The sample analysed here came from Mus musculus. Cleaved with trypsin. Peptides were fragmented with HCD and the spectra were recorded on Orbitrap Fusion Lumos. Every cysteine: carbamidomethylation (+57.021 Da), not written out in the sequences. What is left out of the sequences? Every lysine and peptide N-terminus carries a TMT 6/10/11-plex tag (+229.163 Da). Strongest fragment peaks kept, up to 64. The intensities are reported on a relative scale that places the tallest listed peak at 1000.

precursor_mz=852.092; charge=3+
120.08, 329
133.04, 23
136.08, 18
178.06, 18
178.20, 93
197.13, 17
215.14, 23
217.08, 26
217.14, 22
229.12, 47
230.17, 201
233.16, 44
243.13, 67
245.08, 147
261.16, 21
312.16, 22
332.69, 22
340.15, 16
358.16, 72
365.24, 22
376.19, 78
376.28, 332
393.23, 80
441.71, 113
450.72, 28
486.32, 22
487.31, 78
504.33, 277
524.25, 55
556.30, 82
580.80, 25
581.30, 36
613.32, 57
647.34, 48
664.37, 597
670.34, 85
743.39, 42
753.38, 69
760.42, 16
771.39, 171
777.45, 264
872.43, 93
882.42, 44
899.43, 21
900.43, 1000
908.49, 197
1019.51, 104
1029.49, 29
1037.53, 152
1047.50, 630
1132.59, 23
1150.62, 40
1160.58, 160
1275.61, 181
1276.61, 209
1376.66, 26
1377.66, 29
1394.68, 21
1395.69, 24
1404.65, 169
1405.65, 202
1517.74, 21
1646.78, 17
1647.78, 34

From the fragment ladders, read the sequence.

Converting the precursor at m/z 852.092 (3+) to neutral mass gives 2553.254 Da.

Starting from water plus a proton (19.018), the y series reads from the C-terminus:
y1 376.28: +357.26 = K(+229.16)
y2 504.33: +128.05 = Q
y3 664.37: +160.04 = C(+57.02)
y4 777.45: +113.08 = L/I
y5 908.49: +131.04 = M
y6 1037.53: +129.04 = E
y7 1150.62: +113.09 = L/I
y9 1394.68: +244.06 = a gap consistent with D + E
Remaining mass between the last y ion and MH+: 1159.58 = a gap (residues unknown)

b-ion series, N-terminus onward, starting at 1.007 (a proton):
b1 393.23: +392.22 = Y with the terminal +229.16
b2 556.30: +163.07 = Y
b3 613.32: +57.02 = G
b4 670.34: +57.02 = G
b5 771.39: +101.05 = T
b6 900.43: +129.04 = E
b7 1047.50: +147.07 = F
b8 1160.58: +113.08 = L/I
b9 1275.61: +115.03 = D
b10 1404.65: +129.04 = E
b11 1517.74: +113.09 = L/I
b12 1646.78: +129.04 = E

We match the spectrum to YYGGTEFIDELEMLCQK, calculated mass 2553.254 Da. The masses do not tell L from I, so that choice is not read from the ladders.

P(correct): 0.99
Assigned peaks: 120.08 [imm F] | 133.04 [imm C(cam)] | 136.08 [imm Y] | 215.14 [internal EL-CO] | 217.08 [internal DE-CO] | 229.12 [internal ID] | 230.17 [whole tag] | 233.16 [internal FI-CO] | 243.13 [internal EL] | 245.08 [internal DE] | 261.16 [internal FI] | 332.69 [y3^2] | 340.15 [internal IDE-H2O] | 358.16 [internal IDE] | 365.24 [a1] | 376.19 [internal FID] | 376.28 [y1] | 393.23 [b1] | 486.32 [y2-H2O] | 487.31 [y2-NH3] | 504.33 [y2] | 556.30 [b2] | 613.32 [b3] | 647.34 [y3-NH3] | 664.37 [y3] | 670.34 [b4] | 743.39 [a5] | 753.38 [b5-H2O] | 760.42 [y4-NH3] | 771.39 [b5] | 777.45 [y4] | 872.43 [a6] | 882.42 [b6-H2O] | 900.43 [b6] | 908.49 [y5] | 1019.51 [a7] | 1029.49 [b7-H2O] | 1037.53 [y6] | 1047.50 [b7] | 1132.59 [a8] | 1150.62 [y7] | 1160.58 [b8] | 1275.61 [b9] | 1276.61 [b9 13C] | 1376.66 [a10] | 1377.66 [y9-NH3] | 1394.68 [y9] | 1395.69 [y9 13C] | 1404.65 [b10] | 1405.65 [b10 13C] | 1517.74 [b11] | 1646.78 [b12]